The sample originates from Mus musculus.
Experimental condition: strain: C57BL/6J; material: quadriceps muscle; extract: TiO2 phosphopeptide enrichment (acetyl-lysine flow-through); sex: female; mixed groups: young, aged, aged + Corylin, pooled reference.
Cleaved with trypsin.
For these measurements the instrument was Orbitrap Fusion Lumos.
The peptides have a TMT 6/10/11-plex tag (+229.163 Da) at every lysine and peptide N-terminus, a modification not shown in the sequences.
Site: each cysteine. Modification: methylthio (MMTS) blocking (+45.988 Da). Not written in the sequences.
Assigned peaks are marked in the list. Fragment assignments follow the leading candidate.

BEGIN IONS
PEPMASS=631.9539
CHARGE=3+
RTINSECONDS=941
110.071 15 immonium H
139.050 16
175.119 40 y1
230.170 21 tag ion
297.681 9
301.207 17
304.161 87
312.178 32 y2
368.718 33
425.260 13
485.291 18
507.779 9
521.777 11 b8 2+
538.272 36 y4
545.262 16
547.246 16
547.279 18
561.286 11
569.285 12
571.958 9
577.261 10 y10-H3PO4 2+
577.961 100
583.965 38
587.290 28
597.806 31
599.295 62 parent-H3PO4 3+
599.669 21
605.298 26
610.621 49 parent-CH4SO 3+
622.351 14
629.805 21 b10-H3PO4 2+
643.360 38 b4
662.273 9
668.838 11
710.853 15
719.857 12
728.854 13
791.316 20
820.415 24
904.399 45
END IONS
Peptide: LQGDGGERM[Oxidation]S[Phospho]PEHR
Chance of being right: 0.90
Calculated mass: 1892.8403 Da
Bonds covered: 5 of 13
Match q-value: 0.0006
Organism: Mus musculus